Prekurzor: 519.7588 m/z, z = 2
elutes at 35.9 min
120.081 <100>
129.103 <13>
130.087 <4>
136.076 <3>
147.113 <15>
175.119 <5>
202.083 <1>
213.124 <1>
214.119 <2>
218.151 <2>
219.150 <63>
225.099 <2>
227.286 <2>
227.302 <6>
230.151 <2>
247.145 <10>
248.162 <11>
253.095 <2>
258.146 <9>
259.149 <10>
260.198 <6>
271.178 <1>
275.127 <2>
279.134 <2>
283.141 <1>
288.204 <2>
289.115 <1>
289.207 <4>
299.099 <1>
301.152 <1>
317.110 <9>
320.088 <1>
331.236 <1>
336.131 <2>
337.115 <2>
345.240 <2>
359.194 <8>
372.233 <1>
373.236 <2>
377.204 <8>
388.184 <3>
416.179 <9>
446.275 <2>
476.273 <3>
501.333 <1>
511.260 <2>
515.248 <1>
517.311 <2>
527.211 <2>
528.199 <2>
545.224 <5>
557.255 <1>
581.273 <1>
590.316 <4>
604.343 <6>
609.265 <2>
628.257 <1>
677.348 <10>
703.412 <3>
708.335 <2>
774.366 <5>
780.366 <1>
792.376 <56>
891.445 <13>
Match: FVDSNVETK - almost certain, 99%
Calculated mass: 1037.5029 Da
Neutral mass: 1037.503 Da
Marked peaks: 120.08 (immonium F); 129.10 (y1-H2O); 130.09 (y1-NH3); 147.11 (y1); 202.08 (internal SN); 214.12 (internal NV); 219.15 (a2); 230.15 (y2-H2O); 247.15 (b2); 248.16 (y2); 283.14 (internal SNV-H2O); 299.10 (internal DSN-H2O); 301.15 (internal SNV); 317.11 (internal DSN); 359.19 (y3-H2O); 377.20 (y3); 416.18 (internal VDSN); 476.27 (y4); 590.32 (y5); 677.35 (y6); 774.37 (y7-H2O); 792.38 (y7); 891.45 (y8)

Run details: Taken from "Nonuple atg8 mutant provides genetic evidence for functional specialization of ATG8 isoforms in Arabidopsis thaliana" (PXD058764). The analysed material came from Arabidopsis thaliana. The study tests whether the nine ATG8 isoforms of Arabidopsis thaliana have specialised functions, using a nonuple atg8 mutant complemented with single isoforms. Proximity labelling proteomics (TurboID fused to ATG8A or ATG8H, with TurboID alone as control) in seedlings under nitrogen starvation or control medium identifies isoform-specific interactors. Sample conditions: strain: Col-0; material: seedlings, 7-day-old; extract: streptavidin pull-down of biotinylated proteins, on-bead trypsin digest. Digestion of the proteins employed trypsin. MS2 spectra: HCD, acquired on Orbitrap Exploris 480.